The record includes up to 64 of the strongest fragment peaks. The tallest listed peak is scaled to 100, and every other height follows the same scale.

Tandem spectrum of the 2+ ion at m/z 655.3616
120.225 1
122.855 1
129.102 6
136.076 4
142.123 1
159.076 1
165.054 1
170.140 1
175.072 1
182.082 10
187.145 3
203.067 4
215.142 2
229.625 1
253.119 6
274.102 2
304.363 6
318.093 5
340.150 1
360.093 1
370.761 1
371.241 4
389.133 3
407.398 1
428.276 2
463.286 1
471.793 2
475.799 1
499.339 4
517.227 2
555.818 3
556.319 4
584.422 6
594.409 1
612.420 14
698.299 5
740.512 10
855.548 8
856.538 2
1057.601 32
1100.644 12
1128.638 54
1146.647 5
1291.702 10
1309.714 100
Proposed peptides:
  ITRKIKDSDAY (confidence 99%)
Mods: none
Theoretical neutral mass: 1308.7038 Da
Mass error: +3.7 ppm
Protein match: Up-regulator of cell proliferation (URGCP, Q8TCY9)
Observed mass: 1308.709 Da
Assignments: imm(Y) = 136.076 | internal DS-CO = 175.072 | y1 = 182.082 | a2 = 187.145 | internal DS = 203.067 | b2 = 215.142 | y2 = 253.119 | internal SDA = 274.102 | internal DSD = 318.093 | b6^2 = 370.761 | b3 = 371.241 | internal DSDA = 389.133 | b7^2 = 428.276 | b8^2 = 471.793 | b4 = 499.339 | b10-H2O^2 = 555.818 | a5 = 584.422 | b5-H2O = 594.409 | b5 = 612.420 | y6 = 698.299 | b6 = 740.512 | b7 = 855.548 | b9 = 1057.601 | a10 = 1100.644 | b10 = 1128.638 | parent = 1309.714

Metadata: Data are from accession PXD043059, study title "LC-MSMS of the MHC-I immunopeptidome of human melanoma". The sample is from Homo sapiens. Sample conditions: extract: MHC class I immunoprecipitated peptides. Which protease was used? None; the peptides were measured undigested. The experiment used orbitrap as its mass spectrometer.